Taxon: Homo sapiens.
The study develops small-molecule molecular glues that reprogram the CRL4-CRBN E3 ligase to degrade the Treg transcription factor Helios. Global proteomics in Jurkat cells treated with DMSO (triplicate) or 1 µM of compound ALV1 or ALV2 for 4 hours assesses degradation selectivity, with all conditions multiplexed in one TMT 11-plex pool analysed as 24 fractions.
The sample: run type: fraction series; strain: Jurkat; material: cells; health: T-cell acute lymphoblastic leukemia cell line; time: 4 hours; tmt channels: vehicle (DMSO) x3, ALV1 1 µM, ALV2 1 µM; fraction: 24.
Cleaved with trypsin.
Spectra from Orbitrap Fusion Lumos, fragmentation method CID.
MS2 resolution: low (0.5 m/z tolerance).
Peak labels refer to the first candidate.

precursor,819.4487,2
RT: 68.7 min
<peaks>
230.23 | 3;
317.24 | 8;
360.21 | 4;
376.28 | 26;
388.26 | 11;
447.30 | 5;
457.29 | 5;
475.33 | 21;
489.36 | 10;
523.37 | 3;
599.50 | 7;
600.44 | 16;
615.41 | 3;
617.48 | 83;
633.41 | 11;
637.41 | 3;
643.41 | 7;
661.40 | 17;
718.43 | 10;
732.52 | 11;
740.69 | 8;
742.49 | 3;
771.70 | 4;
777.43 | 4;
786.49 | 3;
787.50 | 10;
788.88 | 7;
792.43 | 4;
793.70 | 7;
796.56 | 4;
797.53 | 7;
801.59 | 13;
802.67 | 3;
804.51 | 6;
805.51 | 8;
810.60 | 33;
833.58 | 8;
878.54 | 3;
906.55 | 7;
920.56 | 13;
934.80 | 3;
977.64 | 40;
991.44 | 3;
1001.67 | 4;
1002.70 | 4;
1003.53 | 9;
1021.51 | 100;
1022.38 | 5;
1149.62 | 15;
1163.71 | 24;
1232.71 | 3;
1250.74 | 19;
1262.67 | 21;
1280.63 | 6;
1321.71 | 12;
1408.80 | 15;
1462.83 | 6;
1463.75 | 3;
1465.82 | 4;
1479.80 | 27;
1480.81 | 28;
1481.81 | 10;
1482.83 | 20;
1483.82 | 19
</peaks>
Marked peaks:
317.24,b1
360.21,a2
376.28,y1
388.26,b2
447.30,a3
457.29,b3-H2O
475.33,b3
489.36,y2
599.50,y3-H2O
600.44,y3-NH3
617.48,y3
633.41,a4
643.41,b4-H2O
661.40,b4
718.43,b5
732.52,y4
777.43,a6
787.50,b6-H2O
805.51,b6
810.60,precursor-H2O++
833.58,y5
878.54,a7
906.55,b7
920.56,y6
977.64,y7
1003.53,b8-H2O
1021.51,b8
1022.38,b8 M+1
1149.62,b9
1163.71,y8
1232.71,y9-H2O
1250.74,y9
1262.67,b10
1321.71,y10
Ranking:
1. [+229.1629]-SASWGSTDQLK[+229.1629] (prob. 99%)
Elemental formula: C66[13C]8H118N16[15N]2O23
Mass error: +0.1 ppm
Matched intensity: 72%
Backbone bonds with an ion: 10 of 10
Protein: Protein FAM117B (FAM117B, Q6P1L5)
Position in protein: 271-281
Order not fixed by the main ion series: none